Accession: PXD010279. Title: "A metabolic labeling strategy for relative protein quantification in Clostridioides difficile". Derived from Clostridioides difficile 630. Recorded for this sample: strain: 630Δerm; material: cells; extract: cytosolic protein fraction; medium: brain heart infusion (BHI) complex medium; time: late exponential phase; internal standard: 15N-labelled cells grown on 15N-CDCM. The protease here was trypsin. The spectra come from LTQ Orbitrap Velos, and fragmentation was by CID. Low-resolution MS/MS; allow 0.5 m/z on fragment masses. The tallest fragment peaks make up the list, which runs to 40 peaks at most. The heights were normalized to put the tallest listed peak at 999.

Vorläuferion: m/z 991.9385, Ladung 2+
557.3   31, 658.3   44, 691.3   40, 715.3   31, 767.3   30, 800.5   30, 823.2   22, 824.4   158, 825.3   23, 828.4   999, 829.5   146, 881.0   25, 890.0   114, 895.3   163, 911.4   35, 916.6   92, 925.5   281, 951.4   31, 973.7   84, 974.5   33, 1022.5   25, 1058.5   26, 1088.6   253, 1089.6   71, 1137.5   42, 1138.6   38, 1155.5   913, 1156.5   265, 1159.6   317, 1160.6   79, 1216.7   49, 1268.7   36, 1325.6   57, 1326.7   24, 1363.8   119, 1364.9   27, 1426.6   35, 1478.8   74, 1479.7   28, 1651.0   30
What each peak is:
m/z 767.3: y7
m/z 824.4: y8 +G
m/z 895.3: y9 +A
m/z 1058.5: y10 +Y
m/z 1155.5: y11 +P
m/z 1268.7: y12 +L
m/z 1325.6: y13 +G
m/z 1426.6: y14 +T
m/z 557.3: b5
m/z 658.3: b6 +T
m/z 715.3: b7 +G
m/z 828.4: b8 +L
m/z 925.5: b9 +P
m/z 1088.6: b10 +Y
m/z 1159.6: b11 +A
m/z 1216.7: b12 +G
m/z 1363.8: b13 +F
m/z 1478.8: b14 +D
m/z 890.0: b17 2+ +GDQ
m/z 1137.5: y11-H2O
m/z 916.6: b18-H2O 2+
m/z 800.5: a8
m/z 825.3: y8 isotope
m/z 829.5: b8 isotope
m/z 1089.6: b10 isotope
m/z 1138.6: y11-H2O isotope
m/z 1156.5: y11 isotope
m/z 1160.6: b11 isotope
m/z 1326.7: y13 isotope
m/z 1364.9: b13 isotope
m/z 1479.7: b14 isotope
Candidate sequences:
1. RAAEETGLPYAGFDGDQAD [99%]
Modifications: none
Error: -1.5 ppm
Matched intensity: 93%
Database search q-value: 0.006
Precursor neutral mass: 1981.862 Da
Specificity: one end was not made by the enzyme
Stretches of unproven order: R1-E5, G15-Q17, A18-D19